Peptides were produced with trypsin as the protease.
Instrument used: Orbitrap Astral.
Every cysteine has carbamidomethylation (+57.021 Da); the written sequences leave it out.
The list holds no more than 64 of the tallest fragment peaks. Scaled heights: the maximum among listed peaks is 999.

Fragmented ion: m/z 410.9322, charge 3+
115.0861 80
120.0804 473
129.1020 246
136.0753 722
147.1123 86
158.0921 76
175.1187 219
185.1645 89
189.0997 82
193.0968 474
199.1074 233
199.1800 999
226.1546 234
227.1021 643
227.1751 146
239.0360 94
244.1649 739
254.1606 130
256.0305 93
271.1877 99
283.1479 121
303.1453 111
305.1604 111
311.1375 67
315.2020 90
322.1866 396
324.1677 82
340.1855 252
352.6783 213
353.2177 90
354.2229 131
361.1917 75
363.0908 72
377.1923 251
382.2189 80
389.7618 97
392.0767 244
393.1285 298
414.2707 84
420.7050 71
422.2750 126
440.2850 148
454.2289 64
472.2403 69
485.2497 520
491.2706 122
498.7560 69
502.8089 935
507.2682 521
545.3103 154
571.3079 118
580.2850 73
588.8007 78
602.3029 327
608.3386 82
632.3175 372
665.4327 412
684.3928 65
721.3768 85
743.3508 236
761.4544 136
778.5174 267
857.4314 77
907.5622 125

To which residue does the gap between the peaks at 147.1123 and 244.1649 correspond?
The match is proline (P): gap 97.0526, residue mass 97.0528.

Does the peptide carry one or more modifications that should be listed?
Nope.

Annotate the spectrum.
129.10 -> y1-H2O, 147.11 -> y1, 199.18 -> a2, 226.15 -> y2-H2O, 227.18 -> b2, 244.16 -> y2, 340.19 -> int. IPE, 389.76 -> y7++, 422.28 -> y4-H2O, 440.29 -> y4, 502.81 -> y9++, 665.43 -> y6, 778.52 -> y7, 907.56 -> y8

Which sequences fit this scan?
1. LIPELPKPVPK (firm)
Likely interfering peptide: GYRPQFYFR/3 at m/z 411.88, with 175.12 -> y1, 322.19 -> y2, 377.19 -> b3, 485.25 -> y3, 602.30 -> b5, 632.32 -> y4, 857.43 -> y6